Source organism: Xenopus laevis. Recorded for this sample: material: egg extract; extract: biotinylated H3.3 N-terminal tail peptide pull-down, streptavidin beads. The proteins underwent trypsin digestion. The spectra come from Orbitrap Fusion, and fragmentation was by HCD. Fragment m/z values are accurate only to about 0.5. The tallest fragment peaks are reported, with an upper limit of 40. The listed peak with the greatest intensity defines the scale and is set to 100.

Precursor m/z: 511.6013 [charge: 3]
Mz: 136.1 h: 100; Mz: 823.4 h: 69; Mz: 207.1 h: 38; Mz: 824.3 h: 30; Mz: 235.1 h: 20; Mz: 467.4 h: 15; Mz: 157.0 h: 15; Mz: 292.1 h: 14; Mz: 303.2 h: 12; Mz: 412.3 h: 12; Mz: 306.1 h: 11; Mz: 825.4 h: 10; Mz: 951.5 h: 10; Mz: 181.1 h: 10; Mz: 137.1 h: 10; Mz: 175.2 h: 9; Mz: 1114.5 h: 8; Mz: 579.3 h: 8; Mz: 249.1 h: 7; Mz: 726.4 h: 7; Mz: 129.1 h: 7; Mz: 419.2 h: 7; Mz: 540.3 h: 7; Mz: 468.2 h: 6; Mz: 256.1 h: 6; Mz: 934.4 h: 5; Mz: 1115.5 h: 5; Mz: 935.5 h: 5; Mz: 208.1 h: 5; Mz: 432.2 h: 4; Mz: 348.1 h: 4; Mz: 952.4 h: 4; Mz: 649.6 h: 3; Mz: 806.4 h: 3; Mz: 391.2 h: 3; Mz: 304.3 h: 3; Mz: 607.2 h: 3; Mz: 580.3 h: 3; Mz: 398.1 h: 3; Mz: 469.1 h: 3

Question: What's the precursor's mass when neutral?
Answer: 1531.782 Da, where the mass equals 3 times (m/z − 1.00728).

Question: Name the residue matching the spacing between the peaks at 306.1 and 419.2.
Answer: A residue mass of 113.1, that of leucine or isoleucine (L/I), matches the observed gap of 113.1.

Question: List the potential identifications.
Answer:
#1 YAALYQPFFEKR (confidence 99%)

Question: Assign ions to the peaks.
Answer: 136.1 Y immonium | 157.0 y1-H2O | 175.2 y1 | 207.1 a2 | 235.1 b2 | 303.2 y2 | 306.1 b3 | 391.2 a4 | 412.3 y6++ | 419.2 b4 | 432.2 y3 | 467.4 y7-H2O++ | 579.3 y4 | 580.3 y4 13C | 726.4 y5 | 806.4 y6-NH3 | 823.4 y6 | 824.3 y6 13C | 934.4 y7-NH3 | 951.5 y7 | 952.4 y7 13C | 1114.5 y8 | 1115.5 y8 13C

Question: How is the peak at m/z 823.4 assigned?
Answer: m/z 823.4 = y6; the last 6 residues (PFFEKR), charge 1+.

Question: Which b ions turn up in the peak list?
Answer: b2, b3 and b4.

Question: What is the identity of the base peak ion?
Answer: mz=136.1; ion=Y immonium; description=the immonium ion of tyrosine

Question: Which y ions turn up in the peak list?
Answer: y1, y2, y3, y4, y5, y6, y7 and y8.